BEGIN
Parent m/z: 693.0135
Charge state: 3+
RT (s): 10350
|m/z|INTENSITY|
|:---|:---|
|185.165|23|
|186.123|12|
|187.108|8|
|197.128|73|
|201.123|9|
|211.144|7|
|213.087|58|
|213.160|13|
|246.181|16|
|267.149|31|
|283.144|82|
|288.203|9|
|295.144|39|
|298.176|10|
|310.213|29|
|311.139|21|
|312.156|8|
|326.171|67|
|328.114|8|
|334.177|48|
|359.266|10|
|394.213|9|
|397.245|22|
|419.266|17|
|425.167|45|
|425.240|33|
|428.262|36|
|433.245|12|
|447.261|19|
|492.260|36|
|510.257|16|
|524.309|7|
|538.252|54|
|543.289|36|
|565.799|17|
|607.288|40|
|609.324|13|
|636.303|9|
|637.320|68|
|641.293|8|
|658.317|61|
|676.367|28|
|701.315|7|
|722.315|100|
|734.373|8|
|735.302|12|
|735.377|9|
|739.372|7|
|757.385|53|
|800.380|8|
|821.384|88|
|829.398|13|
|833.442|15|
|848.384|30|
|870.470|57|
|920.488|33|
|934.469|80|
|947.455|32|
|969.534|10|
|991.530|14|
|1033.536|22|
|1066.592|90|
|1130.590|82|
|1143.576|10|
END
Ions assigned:
* 288.203 = y2
* 492.260 = y4
* 607.288 = y5
* 722.315 = y6
* 821.384 = y7
* 934.469 = y8
* 1033.536 = y9
* 1130.590 = y10
* 565.799 = y10++
* 311.139 = b2
* 735.302 = b6
* 848.384 = b7
* 947.455 = b8
* 1143.576 = b10
* 428.262 = y4-CH4SO
* 543.289 = y5-CH4SO
* 295.144 = y5-H2O++
* 658.317 = y6-CH4SO
* 757.385 = y7-CH4SO
* 870.470 = y8-CH4SO
* 969.534 = y9-CH4SO
* 1066.592 = y10-CH4SO
* 283.144 = a2
* 310.213 = internal LVP
* 326.171 = internal PDL
* 328.114 = internal DPD
* 425.167 = internal PDPD
* 425.240 = internal PDLV
* 524.309 = internal PVLVD
* 538.252 = internal PDPDL
* 637.320 = internal PDPDLV
Sequence: YFPDPDLVPVLVDDGM(+15.99)IR
P(correct): 0.99
Formula: C95H145N21O29S
Share of listed intensity explained: 70%
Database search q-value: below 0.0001
Protein's organism: Chlorobaculum tepidum
Observed mass: 2076.019 Da

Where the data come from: Organism of origin: Chlorobaculum tepidum TLS. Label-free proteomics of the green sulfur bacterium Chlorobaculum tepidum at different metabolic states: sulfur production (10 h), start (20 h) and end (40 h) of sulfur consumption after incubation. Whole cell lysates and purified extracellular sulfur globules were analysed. Digestion: trypsin. The spectra were recorded with HCD fragmentation.